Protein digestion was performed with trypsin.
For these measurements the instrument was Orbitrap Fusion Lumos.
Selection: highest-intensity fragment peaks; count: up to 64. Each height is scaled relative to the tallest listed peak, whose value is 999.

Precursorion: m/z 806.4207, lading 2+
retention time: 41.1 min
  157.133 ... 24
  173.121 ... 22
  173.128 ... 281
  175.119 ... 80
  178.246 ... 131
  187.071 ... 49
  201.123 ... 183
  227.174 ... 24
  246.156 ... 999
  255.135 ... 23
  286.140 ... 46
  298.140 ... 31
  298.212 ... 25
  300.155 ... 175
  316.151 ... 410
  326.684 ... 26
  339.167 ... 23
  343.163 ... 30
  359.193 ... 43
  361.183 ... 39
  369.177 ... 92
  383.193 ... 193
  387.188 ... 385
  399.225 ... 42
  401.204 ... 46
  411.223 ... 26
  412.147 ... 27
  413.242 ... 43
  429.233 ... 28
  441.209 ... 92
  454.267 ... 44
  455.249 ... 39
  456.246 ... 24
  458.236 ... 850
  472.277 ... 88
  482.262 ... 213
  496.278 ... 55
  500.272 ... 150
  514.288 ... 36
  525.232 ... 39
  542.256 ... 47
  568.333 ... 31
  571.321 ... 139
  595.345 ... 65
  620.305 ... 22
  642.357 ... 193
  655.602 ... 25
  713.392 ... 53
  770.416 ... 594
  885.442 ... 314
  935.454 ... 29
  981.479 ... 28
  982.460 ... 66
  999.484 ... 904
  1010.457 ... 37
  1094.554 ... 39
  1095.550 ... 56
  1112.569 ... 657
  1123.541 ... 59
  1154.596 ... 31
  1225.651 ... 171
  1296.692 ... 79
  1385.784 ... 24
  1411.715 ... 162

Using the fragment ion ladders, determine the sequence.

The precursor ion at m/z 806.4207 carries charge 2+, so its neutral mass is 1610.827 Da.

Reading from the C-terminal end, the y series starts at water plus a proton (19.018):
y1 175.119: +156.101 = R
y2 246.156: +71.037 = A
y3 361.183: +115.027 = D
y4 458.236: +97.053 = P
y5 571.321: +113.085 = L/I
y6 642.357: +71.036 = A
y7 713.392: +71.035 = A
y8 770.416: +57.024 = G
y9 885.442: +115.026 = D
y10 999.484: +114.042 = N
y11 1112.569: +113.085 = L/I
y12 1225.651: +113.082 = L/I
y13 1296.692: +71.041 = A
y14 1411.715: +115.023 = D
Difference between MH+ and the last y ion: 200.12 = a gap consistent with L/I + S, or T + V

From a start of one proton (1.007), the b ions read from the N-terminal end:
b2 201.123: +200.116 = a gap consistent with L/I + S, or T + V
b3 316.151: +115.028 = D
b4 387.188: +71.037 = A
b5 500.272: +113.084 = L/I
b? 1154.596: +654.324 = a gap, left open

Together the steps give [gap 200.116]DALLNDGAALPDAR, with each open stretch written as its mass. Leu and Ile weigh the same, so both are written L.

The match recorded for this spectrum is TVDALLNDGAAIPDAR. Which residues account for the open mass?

TV accounts for the 200.116 gap (calc. 200.116).
Peptide mass: 1610.826 Da (calculated).

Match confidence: 0.99
Marked peaks:
173.128 → a2+
175.119 → y1+
187.071 → internal DA
201.123 → b2+
227.174 → internal LL
246.156 → y2+
286.140 → internal VDA
298.140 → b3-H2O+
298.212 → internal ALL
300.155 → internal DAL
316.151 → b3+
343.163 → internal LND
359.193 → a4+
361.183 → y3+
369.177 → b4-H2O+
387.188 → b4+
399.225 → internal VDAL
413.242 → internal DALL
441.209 → y4-NH3+
456.246 → internal LLND
458.236 → y4+
472.277 → a5+
482.262 → b5-H2O+
500.272 → b5+
571.321 → y5+
595.345 → b6-H2O+
642.357 → y6+
713.392 → y7+
770.416 → y8+
885.442 → y9+
981.479 → y10-H2O+
982.460 → y10-NH3+
999.484 → y10+
1094.554 → y11-H2O+
1095.550 → y11-NH3+
1112.569 → y11+
1154.596 → b12+
1225.651 → y12+
1296.692 → y13+
1411.715 → y14+